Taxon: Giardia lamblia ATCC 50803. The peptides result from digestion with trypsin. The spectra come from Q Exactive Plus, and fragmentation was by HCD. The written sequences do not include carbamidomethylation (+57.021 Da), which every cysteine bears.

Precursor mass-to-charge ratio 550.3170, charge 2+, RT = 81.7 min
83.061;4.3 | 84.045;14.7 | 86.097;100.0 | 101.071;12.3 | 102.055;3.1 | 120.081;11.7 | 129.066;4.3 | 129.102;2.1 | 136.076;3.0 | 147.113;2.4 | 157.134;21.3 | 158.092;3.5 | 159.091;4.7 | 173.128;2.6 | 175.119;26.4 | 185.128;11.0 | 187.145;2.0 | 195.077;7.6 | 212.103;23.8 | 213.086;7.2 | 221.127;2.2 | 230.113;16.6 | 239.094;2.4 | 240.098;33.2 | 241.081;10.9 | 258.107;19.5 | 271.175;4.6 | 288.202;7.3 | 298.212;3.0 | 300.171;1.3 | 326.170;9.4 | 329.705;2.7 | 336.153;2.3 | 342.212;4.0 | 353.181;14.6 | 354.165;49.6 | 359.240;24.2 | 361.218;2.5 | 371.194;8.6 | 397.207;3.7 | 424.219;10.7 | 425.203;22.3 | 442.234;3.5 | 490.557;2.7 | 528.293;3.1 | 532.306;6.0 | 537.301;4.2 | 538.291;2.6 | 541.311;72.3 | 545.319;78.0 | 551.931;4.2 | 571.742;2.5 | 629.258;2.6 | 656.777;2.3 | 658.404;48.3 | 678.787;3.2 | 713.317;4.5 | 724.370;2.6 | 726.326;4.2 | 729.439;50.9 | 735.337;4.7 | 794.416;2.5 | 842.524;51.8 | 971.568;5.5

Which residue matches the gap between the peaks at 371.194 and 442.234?
Subtraction gives 71.040, which matches the residue mass of alanine (A) (71.037).

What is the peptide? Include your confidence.
QELAIWALR (0.99)

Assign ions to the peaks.
E-H2O immonium	84.045
L/I immonium	86.097
a(1)	101.071
E immonium	102.055
int. LA-CO	157.134
y(1)-NH3	158.092
W immonium	159.091
y(1)	175.119
int. LA	185.128
a(2)	230.113
b(2)-H2O	240.098
b(2)-NH3	241.081
b(2)	258.107
y(2)-NH3	271.175
y(2)	288.202
int. LAI	298.212
int. IW	300.171
y(5) 2+	329.705
y(3)-NH3	342.212
b(3)-H2O	353.181
b(3)-NH3	354.165
y(3)	359.240
b(3)	371.194
b(4)-H2O	424.219
b(4)-NH3	425.203
b(4)	442.234
y(4)-NH3	528.293
b(5)-H2O	537.301
b(5)-NH3	538.291
p-H2O 2+	541.311
y(4)	545.319
y(5)	658.404
b(6)-NH3	724.370
y(6)	729.439
b(7)-H2O	794.416
y(7)	842.524
y(8)	971.568

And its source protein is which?
FYVE zinc finger domain-containing protein (GL50803_0016653, A8BDZ8, Giardia intestinalis), residues 454 to 462.

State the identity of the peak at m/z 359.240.
At m/z 359.240: y(3), corresponding to the last 3 residues (ALR), charge 1+.

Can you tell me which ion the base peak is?
At m/z 86.097: L/I immonium, corresponding to the immonium ion of leucine or isoleucine.

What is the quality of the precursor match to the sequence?
Using the theoretical m/z of 550.3166, one obtains an error of +0.8 ppm.